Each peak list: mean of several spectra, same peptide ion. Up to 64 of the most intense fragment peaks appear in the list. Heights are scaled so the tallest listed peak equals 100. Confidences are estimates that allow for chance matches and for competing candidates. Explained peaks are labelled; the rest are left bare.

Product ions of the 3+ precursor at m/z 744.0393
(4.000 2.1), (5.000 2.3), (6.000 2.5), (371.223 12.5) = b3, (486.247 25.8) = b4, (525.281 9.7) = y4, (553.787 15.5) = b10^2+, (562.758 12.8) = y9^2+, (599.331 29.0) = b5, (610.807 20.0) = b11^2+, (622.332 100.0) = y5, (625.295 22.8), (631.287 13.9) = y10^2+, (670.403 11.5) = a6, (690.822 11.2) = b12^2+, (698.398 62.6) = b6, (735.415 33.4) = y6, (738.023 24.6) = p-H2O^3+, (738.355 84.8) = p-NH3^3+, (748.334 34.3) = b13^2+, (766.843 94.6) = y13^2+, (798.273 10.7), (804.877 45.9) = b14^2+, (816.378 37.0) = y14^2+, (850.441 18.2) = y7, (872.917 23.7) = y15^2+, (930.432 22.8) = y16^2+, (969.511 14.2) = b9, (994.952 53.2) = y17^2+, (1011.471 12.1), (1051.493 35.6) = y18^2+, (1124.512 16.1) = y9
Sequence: KLEDIVPSSHNC(cam)DIPHVNR - confident
Modifications: carbamidomethylation on C12
Calculated mass: 2229.0960 Da
Explained intensity: 94%
Stretches of unproven order: P7-S9, H16-R19

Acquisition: Sample from Zea mays. Spectra were acquired by CID fragmentation.